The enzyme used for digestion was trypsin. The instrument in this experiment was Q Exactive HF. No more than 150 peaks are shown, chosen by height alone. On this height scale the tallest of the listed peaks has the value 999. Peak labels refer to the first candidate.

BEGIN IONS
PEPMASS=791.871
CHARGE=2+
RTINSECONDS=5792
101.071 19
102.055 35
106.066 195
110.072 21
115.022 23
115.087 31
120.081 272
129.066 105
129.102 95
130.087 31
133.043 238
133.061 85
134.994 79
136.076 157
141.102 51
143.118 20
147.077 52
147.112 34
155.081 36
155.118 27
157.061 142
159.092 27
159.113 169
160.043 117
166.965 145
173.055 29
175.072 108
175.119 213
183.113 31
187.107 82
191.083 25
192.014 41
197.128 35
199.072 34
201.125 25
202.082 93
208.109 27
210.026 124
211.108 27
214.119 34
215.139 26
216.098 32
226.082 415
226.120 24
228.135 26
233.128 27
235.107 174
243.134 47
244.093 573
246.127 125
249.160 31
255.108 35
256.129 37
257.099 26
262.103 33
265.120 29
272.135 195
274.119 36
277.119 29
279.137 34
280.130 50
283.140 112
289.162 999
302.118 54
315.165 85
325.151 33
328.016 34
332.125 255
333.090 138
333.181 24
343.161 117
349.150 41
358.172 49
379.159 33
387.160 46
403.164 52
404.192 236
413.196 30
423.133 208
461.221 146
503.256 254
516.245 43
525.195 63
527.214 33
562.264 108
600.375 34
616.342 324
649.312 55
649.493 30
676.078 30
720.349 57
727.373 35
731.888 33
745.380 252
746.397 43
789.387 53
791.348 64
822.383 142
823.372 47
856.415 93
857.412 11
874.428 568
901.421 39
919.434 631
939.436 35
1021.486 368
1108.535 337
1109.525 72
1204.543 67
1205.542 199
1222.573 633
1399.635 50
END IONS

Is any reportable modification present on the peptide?
No, none.

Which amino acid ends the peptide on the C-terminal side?
Arginine [R].

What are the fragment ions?
102.055: immonium E, 120.081: immonium F, 147.077: a2, 157.061: b2-H2O, 159.113: int. SV-CO, 175.072: b2, 175.119: y1, 187.107: int. SV, 202.082: int. NS, 214.119: int. VN, 215.139: int. EI-CO, 235.107: int. SF, 243.134: int. EI, 244.093: b3-H2O, 262.103: b3, 272.135: y2-NH3, 277.119: int. FE, 289.162: y2, 343.161: b4-H2O, 349.150: int. NSF, 387.160: y3-NH3, 404.192: y3, 503.256: y4, 616.342: y5, 727.373: y6-H2O, 745.380: y6, 856.415: y7-H2O, 857.412: y7-H2O isotope, 874.428: y7, 1021.486: y8, 1108.535: y9, 1205.542: y10-NH3, 1222.573: y10

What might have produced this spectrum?
1. SSSVNSFEEIVDNR (confidence 99%)